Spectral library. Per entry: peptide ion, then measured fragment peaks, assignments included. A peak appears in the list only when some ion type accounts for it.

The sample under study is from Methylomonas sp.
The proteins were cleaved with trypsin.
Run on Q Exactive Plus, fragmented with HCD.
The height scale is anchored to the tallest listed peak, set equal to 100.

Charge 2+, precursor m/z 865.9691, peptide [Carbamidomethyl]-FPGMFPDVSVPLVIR
- 120.081[17] imm F
- 155.082[21] internal PG
- 175.119[14] y1
- 177.102[46] a1
- 183.149[4] internal PL-28
- 211.144[6] internal PL
- 213.088[5] internal PD
- 274.156[7] a2
- 286.122[23] internal PGM
- 302.150[17] b2
- 310.213[6] internal VPL
- 359.172[19] b3
- 433.190[10] internal PGMF
- 462.217[10] a4
- 490.212[20] b4
- 580.384[5] y5-17
- 597.409[20] y5
- 609.287[8] a5
- 637.277[6] b5
- 783.510[16] y7
- 882.578[32] y8
- 997.610[8] y9
- 1094.659[100] y10
- 1241.725[22] y11
- 1429.794[14] y13
- 1526.845[9] y14
Assignment confidence: probable, 85%

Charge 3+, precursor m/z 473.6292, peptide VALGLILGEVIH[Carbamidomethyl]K
- 102.055[4] imm E
- 110.072[13] imm H
- 129.103[9] y1-18
- 130.086[5] y1-17
- 143.118[83] a2
- 147.113[6] y1
- 157.134[18] internal AL-28
- 171.113[58] b2
- 185.129[12] internal AL
- 187.071[4] internal GE
- 199.181[19] internal LI-28
- 201.123[15] internal EV-28
- 227.175[9] internal LI
- 229.119[5] internal EV
- 242.150[29] internal ALG
- 284.197[54] b3
- 286.140[4] internal GEV
- 308.172[4] internal IH[Carbamidomethyl]
- 341.191[43] y2
- 355.234[18] internal ALGL
- 370.209[4] y6(2+)
- 397.282[6] internal LGLI
- 399.224[3] internal LGEV
- 426.751[7] y7(2+)
- 454.276[27] y3
- 553.346[23] y4
- 664.381[4] y5-18
- 682.386[11] y5
- 721.396[4] y6-18
- 739.410[100] y6
- 852.494[90] y7
- 965.579[25] y8
- 1135.677[12] y10
Assignment confidence: probable, 90%